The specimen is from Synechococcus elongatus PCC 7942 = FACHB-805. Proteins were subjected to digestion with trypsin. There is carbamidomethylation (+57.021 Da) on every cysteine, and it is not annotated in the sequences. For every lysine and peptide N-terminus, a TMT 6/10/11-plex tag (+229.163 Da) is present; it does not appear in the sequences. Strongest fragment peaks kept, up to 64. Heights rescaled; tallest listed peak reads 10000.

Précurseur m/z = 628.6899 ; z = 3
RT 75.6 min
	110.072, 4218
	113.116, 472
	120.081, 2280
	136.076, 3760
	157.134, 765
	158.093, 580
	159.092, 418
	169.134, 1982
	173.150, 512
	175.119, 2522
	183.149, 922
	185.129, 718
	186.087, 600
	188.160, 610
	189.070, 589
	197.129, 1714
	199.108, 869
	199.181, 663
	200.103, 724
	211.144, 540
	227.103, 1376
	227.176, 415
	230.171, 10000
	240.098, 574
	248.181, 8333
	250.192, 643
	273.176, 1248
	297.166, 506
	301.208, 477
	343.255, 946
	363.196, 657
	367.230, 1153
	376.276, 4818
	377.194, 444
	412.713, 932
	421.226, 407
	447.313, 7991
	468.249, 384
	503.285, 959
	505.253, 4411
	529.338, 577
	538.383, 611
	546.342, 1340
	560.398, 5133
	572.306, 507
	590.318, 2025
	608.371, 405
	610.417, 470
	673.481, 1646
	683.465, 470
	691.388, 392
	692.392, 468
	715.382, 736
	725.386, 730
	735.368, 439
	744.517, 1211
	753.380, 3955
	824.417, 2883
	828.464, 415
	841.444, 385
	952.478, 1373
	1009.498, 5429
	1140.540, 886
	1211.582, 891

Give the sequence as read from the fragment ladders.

Converting the precursor at m/z 628.6899 (3+) to neutral mass gives 1883.048 Da.

y series (read from the C-terminus; start 19.018, water plus a proton):
y1 376.276: +357.258 = K(+229.16)
y2 447.313: +71.037 = A
y3 560.398: +113.085 = L/I
y4 673.481: +113.083 = L/I
y5 744.517: +71.036 = A
MH+ exceeds the last y ion by 1139.54, corresponding to residues not identified by this step

Beginning at a proton (1.007), read the b ions from the N-terminus:
b1 343.255: +342.248 = L/I with the terminal +229.16
b2 503.285: +160.030 = C(+57.02)
b3 590.318: +87.033 = S
b4 753.380: +163.062 = Y
b5 824.417: +71.037 = A
b6 952.478: +128.061 = Q
b7 1009.498: +57.020 = G
b8 1140.540: +131.042 = M
b9 1211.582: +71.042 = A

ICSYAQGMALLAK is the matched peptide, and its calculated mass is 1883.041 Da. The steps do not tell L from I, so the letters chosen there are not shown by the ladders.

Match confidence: confident, 99%
Labelled peaks:
376.28: y1
447.31: y2
560.40: y3
673.48: y4
744.52: y5
691.39: y11^2+
343.26: b1
503.29: b2
590.32: b3
753.38: b4
824.42: b5
952.48: b6
1009.50: b7
1140.54: b8
1211.58: b9
572.31: b3-H2O
735.37: b4-H2O
725.39: a4
157.13: internal AL-CO
158.09: internal QG-CO
185.13: internal AL
186.09: internal QG
189.07: internal GM
199.18: internal LL-CO
200.10: internal AQ
227.18: internal LL
136.08: imm(Y)
230.17: intact tag